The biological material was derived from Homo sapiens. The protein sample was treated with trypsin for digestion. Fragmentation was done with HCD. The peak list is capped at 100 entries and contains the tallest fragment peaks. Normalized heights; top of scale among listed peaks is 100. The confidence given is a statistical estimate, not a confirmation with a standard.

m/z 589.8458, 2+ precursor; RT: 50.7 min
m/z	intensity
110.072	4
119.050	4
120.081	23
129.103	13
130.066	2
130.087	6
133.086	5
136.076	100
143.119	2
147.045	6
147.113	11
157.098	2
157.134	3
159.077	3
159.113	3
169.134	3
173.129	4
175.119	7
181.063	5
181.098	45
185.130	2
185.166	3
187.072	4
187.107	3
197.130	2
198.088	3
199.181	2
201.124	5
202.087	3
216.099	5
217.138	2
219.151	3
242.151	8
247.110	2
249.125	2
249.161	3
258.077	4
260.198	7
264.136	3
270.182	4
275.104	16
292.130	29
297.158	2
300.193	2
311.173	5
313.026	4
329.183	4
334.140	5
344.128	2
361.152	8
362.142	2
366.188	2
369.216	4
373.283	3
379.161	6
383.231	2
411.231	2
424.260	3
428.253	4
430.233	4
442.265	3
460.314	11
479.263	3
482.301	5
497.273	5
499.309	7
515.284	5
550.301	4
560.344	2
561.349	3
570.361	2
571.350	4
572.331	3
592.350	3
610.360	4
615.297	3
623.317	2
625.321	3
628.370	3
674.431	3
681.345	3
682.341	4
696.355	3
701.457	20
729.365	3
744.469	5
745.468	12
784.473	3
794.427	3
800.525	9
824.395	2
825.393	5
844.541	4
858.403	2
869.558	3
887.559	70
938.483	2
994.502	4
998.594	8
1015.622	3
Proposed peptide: YQSVLQSIIK (99%)
Mods: none
Calculated mass: 1177.6707 Da
Intensity explained: 57%
Bond coverage: 8 of 9
Protein: Abnormal spindle-like microcephaly-associated protein (ASPM, Q8IZT6)
Measured neutral mass: 1177.677 Da
Order not fixed by the main ion series: L5-Q6
What each peak is:
  129.10 y1-H2O
  130.09 y1-NH3
  136.08 Imm-Y
  147.11 y1
  159.11 internal-SV-CO
  173.13 internal-SI-CO
  187.11 internal-SV
  198.09 internal-QS-H2O
  201.12 internal-SI
  216.10 internal-QS
  242.15 internal-LQ
  260.20 y2
  264.14 a2
  275.10 b2-NH3
  292.13 b2
  300.19 internal-SVL
  311.17 internal-LQS-H2O
  329.18 internal-LQS
  361.15 b3-H2O
  373.28 y3
  379.16 b3
  428.25 internal-QSVL
  442.27 internal-LQSI
  460.31 y4
  499.31 y9-H2O++
  570.36 y5-H2O
  571.35 y5-NH3
  701.46 y6
  800.53 y7
  887.56 y8
  998.59 y9-NH3
  1015.62 y9